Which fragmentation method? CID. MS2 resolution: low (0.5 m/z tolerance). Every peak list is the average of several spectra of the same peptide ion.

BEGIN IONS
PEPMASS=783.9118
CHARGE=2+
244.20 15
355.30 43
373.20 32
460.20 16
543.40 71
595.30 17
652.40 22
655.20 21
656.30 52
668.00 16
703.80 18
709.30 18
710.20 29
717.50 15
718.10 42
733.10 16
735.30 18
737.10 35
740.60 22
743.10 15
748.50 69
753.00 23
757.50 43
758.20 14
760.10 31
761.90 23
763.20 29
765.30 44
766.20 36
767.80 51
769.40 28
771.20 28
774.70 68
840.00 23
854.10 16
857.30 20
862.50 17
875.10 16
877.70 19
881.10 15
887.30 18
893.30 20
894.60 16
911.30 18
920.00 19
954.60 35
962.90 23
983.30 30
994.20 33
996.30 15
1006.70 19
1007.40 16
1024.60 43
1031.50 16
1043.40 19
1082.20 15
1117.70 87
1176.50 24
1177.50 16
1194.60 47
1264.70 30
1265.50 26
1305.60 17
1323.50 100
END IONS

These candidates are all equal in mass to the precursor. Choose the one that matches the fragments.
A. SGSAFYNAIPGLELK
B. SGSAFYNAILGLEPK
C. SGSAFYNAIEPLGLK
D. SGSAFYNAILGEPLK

B. How many b and y ions does each candidate match? 8 for A, 14 for B, 8 for C and 10 for D.

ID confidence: near certain
Peak labels:
244.20	y2
373.20	y3
543.40	y5
656.30	y6
769.40	y7
954.60	y9
1117.70	y10
1264.70	y11
740.60	y14^2
911.30	b9
1024.60	b10
1194.60	b12
1323.50	b13
595.30	b6-18
709.30	b7-18
710.20	b7-17
893.30	b9-18
1007.40	b10-17
1176.50	b12-18
1305.60	b13-18
774.70	parent-18^2
1177.50	b12-18 isotope
1265.50	y11 isotope